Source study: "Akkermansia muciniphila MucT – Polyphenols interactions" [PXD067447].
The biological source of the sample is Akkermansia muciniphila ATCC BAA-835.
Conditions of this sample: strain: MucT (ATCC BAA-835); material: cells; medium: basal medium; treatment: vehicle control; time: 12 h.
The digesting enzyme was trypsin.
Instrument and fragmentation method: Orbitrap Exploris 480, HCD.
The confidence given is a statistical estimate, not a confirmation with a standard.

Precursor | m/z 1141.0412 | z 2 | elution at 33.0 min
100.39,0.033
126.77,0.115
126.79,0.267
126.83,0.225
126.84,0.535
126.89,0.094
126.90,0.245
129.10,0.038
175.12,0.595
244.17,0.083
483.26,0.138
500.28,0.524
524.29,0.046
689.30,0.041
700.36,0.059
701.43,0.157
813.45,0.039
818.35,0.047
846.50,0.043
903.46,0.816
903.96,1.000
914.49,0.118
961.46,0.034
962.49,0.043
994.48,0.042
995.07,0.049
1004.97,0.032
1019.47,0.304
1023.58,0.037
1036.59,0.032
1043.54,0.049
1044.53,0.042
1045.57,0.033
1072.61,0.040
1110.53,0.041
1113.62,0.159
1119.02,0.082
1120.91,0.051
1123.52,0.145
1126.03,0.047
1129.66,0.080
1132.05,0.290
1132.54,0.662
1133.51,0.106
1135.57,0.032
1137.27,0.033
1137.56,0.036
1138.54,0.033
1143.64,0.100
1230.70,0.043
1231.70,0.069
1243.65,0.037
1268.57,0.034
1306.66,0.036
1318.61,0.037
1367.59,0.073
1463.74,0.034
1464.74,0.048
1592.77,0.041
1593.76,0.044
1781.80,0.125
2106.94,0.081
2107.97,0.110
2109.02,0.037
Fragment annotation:
y1 +R: 175.12
y4 +PLD: 500.28
y6 +AE: 700.36
y7 +L: 813.45
y8 +T: 914.49
y9 +E: 1043.54
y11 +SI: 1243.65
y13 +GY: 1463.74
y14 +E: 1592.77
y16²⁺ +GR: 903.46
b6: 689.30
b7 +E: 818.35
b12: 1367.59
b16: 1781.80
b19 +PLD: 2106.94
y4-NH3: 483.26
precursor-H2O²⁺: 1132.05
precursor-NH3²⁺: 1132.54
y16²⁺ M+1: 903.96
y13 M+1: 1464.74
Candidate peptides:
- WSSDGREGYSIETLAEPLDR, 0.99
Calculated monoisotopic mass: 2280.0659 Da; Precursor error: +0.9 ppm; Share of listed intensity explained: 55%; Cleavages seen: 10 of 19; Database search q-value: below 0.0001; Source protein: Chaperone protein HtpG (htpG, B2UP42); Protein positions: 152-171; Taxon: Akkermansia muciniphila; Neutral mass: 2280.068 Da